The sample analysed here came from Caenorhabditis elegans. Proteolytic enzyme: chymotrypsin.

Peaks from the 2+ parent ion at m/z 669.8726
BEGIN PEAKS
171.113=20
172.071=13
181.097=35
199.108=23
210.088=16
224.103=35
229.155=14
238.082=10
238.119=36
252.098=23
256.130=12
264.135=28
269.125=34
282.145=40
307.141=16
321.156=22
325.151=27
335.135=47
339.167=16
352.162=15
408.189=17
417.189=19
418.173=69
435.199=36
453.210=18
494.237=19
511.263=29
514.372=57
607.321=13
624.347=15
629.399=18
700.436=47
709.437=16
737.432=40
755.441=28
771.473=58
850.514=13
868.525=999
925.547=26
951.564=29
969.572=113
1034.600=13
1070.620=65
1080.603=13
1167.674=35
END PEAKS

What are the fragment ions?
int. PT-CO (171.11), b2 (172.07), int. PT-H2O (181.10), int. PT (199.11), int. GPT-H2O (238.12), b3-NH3 (252.10), int. GPT (256.13), b3 (269.13), b4-H2O (352.16), b5-H2O (453.21), int. PAADR (511.26), y4 (514.37), int. PAADRI (624.35), y5 (629.40), y6 (700.44), y7 (771.47), y8-H2O (850.51), y8 (868.53), y9-H2O (951.56), y9 (969.57), y10 (1070.62), y11 (1167.67)

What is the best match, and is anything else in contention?
1) NGPTTPAADRILL (99%)

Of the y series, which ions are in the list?
y4, y5, y6, y7, y8, y9, y10 and y11.

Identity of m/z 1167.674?
The m/z 1167.674 peak is y11, meaning the last 11 residues (PTTPAADRILL), charge 1+.

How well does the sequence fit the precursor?
m/z (calc) = 669.8724; error = +0.2 ppm.

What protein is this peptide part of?
Glutamate dehydrogenase (gdh-1, Q23621), residues 386 to 398.